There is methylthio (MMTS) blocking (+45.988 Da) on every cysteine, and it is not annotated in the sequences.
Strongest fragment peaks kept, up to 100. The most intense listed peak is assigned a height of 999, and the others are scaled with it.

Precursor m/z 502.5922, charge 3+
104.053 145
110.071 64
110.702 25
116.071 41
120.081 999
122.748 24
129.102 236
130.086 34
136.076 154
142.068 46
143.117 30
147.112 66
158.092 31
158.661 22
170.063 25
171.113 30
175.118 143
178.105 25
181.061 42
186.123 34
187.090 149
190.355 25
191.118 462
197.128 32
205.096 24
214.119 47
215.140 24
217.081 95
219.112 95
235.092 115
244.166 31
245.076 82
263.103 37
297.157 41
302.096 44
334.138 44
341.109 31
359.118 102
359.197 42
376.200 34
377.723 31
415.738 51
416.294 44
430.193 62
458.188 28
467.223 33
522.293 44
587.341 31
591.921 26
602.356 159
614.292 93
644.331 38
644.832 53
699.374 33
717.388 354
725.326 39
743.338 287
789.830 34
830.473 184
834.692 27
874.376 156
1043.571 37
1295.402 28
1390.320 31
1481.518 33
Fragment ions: 120.081: imm(F), 158.092: y1-NH3, 175.118: y1, 191.118: a2, 214.119: int(GGV), 217.081: int(DE-CO), 219.112: b2, 245.076: int(DE), 263.103: int(FD), 302.096: int(DEG), 334.138: b3, 359.118: int(DEGG), 359.197: y6++, 415.738: y7++, 416.294: y3, 430.193: int(N[Deamidated]GEK), 522.293: y10++, 602.356: y5, 644.331: y12++, 644.832: y12++ isotope, 699.374: y6-H2O, 717.388: y6, 830.473: y7, 1043.571: y10
Possible sequences:
* AFDEGGVIN[Deamidated]GEKLR: 99%
Monoisotopic mass: 1504.7522 Da
Precursor error: +1.7 ppm
Bond coverage: 8 of 13
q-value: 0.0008
From protein: Myosin regulatory light chain 2 (LOC103515034, A0A3Q0J580)
Precursor neutral mass: 1504.755 Da
Order not shown by the fragments: A1-F2, G5-V7, G10-E11, K12-L13

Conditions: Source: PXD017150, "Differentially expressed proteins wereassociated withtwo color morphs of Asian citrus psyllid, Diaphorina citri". The sample originates from Diaphorina citri. The study compares protein profiles of blue and non-blue (gray and yellow) color morphs of the Asian citrus psyllid, which differ in flight capacity and in how efficiently they transmit the Huanglongbing-associated bacterium. It also asks how infection with that bacterium changes the abundance of immunity-related proteins in each morph. For digestion, trypsin was used. Mass spectrometer: Q Exactive.